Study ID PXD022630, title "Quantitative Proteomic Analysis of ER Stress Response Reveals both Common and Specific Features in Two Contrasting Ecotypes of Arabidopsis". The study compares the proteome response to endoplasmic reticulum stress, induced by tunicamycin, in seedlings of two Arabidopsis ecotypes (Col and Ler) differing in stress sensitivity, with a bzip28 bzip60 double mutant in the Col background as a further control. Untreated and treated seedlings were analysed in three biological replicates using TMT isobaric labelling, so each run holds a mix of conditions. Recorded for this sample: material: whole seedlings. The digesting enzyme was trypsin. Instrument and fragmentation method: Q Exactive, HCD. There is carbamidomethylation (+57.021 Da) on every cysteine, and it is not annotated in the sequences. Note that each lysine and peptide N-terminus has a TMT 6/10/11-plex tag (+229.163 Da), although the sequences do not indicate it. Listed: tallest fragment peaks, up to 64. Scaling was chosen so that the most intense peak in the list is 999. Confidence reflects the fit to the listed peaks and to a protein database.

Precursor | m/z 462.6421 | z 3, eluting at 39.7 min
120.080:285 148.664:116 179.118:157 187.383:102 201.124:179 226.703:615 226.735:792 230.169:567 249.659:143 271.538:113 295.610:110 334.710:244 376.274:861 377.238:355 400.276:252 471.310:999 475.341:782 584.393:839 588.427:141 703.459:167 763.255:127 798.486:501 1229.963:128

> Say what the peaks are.
376.274 y_1 | 475.341 y_2 | 588.427 y_3 | 703.459 y_4 | 400.276 b_2 | 471.310 b_3 | 584.393 b_4 | 798.486 b_6 | 230.169 whole tag

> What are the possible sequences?
GLAIVDIVK (0.99)

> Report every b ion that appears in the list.
b2, b3, b4 and b6.

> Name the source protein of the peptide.
Replication factor C subunit 5 (RFC5, Q9CAQ8), residues 302 to 310 (shared; other genes: 1).

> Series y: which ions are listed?
y1, y2, y3 and y4.

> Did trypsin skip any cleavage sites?
It has none.